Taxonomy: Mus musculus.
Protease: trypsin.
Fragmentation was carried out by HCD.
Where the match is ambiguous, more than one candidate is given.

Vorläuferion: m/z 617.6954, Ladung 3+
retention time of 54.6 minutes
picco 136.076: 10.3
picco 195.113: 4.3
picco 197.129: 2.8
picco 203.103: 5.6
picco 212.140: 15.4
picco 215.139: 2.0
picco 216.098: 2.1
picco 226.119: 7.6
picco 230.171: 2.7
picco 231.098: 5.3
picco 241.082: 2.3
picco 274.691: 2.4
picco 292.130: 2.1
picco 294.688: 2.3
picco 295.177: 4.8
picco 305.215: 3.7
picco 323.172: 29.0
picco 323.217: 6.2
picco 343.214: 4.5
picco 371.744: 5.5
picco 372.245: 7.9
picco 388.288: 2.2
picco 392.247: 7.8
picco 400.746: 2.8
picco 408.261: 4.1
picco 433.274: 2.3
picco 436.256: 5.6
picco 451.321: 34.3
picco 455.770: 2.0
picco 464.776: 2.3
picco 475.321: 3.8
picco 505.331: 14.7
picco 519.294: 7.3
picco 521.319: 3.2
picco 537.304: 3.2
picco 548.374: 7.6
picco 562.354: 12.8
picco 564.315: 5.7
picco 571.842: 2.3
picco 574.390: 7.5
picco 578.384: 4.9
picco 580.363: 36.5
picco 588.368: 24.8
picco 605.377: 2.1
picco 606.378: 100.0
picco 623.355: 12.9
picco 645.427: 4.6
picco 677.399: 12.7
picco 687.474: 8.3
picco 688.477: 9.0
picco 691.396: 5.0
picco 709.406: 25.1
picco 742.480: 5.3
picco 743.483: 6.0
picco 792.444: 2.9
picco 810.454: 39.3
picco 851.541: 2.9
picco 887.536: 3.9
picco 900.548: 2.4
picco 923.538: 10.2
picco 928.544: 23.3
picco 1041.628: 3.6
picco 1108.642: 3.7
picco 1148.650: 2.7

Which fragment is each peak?
internal PP (195.113); internal LT-H2O (197.129); internal TE-CO (203.103); internal LT (215.139); internal PQ (226.119); internal TE (231.098); intact tag (305.215); internal PPQ (323.172); b1 (392.247); internal PPQI (436.256); y1 (451.321); b2 (505.331); internal PPQIT (537.304); y2-H2O (562.354); a3 (578.384); y2 (580.363); b3-H2O (588.368); b3 (606.378); y8++ (623.355); y3-H2O (691.396); y3 (709.406); y4-H2O (792.444); y4 (810.454); a6 (900.548); y5 (923.538); b6 (928.544); b7 (1041.628); y7 (1148.650)

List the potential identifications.
[TMTpro]-SLTPPQITEEK[TMTpro]
ID confidence: 99%

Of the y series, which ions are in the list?
y1, y2, y3, y4, y5, y7 and y8.

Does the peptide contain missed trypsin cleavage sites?
Missed cleavages: none.